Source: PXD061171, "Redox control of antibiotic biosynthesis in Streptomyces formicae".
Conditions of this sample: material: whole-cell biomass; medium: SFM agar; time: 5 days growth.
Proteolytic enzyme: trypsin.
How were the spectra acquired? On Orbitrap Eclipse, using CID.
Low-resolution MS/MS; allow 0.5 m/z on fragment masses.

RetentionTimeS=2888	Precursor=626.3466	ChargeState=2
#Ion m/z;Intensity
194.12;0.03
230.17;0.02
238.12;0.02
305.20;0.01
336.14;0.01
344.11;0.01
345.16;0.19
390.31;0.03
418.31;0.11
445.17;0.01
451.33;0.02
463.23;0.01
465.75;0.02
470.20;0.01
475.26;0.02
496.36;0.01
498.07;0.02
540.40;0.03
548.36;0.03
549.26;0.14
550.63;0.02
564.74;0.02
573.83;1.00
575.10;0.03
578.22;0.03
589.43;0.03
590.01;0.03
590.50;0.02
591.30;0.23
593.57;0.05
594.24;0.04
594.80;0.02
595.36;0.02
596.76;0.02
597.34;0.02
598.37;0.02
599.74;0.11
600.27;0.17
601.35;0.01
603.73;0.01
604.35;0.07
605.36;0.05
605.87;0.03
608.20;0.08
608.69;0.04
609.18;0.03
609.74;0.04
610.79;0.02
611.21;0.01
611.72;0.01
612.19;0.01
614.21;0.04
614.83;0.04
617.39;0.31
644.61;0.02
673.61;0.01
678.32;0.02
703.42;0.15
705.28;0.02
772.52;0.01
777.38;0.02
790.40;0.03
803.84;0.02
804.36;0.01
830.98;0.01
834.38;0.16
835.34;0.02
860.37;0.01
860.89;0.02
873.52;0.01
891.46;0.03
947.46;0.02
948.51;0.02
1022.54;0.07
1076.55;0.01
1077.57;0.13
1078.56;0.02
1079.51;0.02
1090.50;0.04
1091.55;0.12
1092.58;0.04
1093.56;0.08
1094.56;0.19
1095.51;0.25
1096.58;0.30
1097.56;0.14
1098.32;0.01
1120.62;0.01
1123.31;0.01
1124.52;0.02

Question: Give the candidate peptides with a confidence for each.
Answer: (tmtpro)-LGVESTGER, probability 99%

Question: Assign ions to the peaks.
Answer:
| m/z | ion |
|---|---|
| 390.31 | a1 |
| 418.31 | b1 |
| 475.26 | b2 |
| 549.26 | y5 |
| 617.39 | parent-H2O++ |
| 678.32 | y6 |
| 703.42 | b4 |
| 777.38 | y7 |
| 790.40 | b5 |
| 834.38 | y8 |
| 835.34 | y8 isotope |
| 891.46 | b6 |
| 1077.57 | b8 |
| 1078.56 | b8 isotope |

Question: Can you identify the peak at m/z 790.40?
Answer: The ion b5 accounts for m/z 790.40: the first 5 residues (LGVES), charge 1+.

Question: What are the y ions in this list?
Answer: y5, y6, y7 and y8.

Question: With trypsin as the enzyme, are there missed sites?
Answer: No, none.